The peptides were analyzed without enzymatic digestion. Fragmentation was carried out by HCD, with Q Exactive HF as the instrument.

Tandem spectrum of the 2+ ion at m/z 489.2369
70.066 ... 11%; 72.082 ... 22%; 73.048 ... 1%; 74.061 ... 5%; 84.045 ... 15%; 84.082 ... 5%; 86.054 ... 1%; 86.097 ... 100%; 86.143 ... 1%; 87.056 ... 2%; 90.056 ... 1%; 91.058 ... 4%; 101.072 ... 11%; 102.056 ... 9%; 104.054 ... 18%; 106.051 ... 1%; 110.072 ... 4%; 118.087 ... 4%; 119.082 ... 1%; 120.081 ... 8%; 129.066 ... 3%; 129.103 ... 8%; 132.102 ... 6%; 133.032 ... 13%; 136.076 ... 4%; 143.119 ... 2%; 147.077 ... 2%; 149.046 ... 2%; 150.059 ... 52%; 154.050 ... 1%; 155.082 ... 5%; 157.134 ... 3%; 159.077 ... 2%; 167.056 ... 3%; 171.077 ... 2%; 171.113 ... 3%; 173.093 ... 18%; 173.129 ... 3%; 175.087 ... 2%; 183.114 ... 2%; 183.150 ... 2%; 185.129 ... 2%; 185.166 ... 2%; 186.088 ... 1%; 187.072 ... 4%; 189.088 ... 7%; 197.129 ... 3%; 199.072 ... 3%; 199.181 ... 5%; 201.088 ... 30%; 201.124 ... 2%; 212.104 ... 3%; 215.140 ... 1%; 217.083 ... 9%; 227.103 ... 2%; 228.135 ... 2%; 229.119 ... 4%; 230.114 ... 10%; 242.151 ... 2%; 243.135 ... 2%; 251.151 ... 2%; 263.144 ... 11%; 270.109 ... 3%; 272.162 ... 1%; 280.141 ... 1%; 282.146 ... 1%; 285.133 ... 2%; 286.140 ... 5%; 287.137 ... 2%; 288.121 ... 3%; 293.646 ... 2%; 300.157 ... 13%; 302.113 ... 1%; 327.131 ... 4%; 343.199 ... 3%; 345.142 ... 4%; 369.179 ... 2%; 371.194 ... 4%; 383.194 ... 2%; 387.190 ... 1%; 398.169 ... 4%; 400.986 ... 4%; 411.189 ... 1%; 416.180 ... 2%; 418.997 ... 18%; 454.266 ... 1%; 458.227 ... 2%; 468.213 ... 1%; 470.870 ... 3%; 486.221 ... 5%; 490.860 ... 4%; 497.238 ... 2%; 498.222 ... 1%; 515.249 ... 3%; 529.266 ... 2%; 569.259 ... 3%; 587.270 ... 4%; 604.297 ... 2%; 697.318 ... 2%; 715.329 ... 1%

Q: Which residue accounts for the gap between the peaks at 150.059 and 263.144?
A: For a gap of 113.085, the match is leucine or isoleucine (L/I), with residue mass 113.084.

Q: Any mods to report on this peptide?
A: Negative.

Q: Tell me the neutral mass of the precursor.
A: Taking the proton mass 1.00728 off the m/z and then multiplying by 2 gives 976.459 Da.

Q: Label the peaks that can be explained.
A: y1 +M 150.059 | y2 +L 263.144 | b2 +AE 201.088 | b3 +V 300.157 | b4 +A 371.194 | b5 +D 486.221 | b6 +T 587.270 | b7 +Q 715.329 | b3-H2O 282.146 | b5-H2O 468.213 | b6-H2O 569.259 | b7-H2O 697.318 | a2 173.093 | a3 272.162 | a4 343.199 | a5 458.227 | int. VA-CO 143.119 | int. AD-CO 159.077 | int. VA 171.113 | int. AD 187.072 | int. DT-CO 189.088 | int. DT-H2O 199.072 | int. EV-CO 201.124 | int. TQ-H2O 212.104 | int. DT 217.083 | int. EV 229.119 | int. TQ 230.114 | int. QL 242.151 | int. ADT-H2O 270.109 | int. VAD 286.140 | int. ADT 288.121 | int. DTQ-H2O 327.131 | int. DTQ 345.142 | int. VADT 387.190 | int. ADTQ 416.180 | immonium V 72.082 | immonium T 74.061 | immonium E-H2O 84.045 | immonium L/I 86.097 | immonium Q 101.072 | immonium E 102.056 | immonium M 104.054

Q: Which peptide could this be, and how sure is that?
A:
  AEVADTQLM (confidence 95%)

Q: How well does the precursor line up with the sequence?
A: Calculated m/z: 489.2341; error: +5.8 ppm.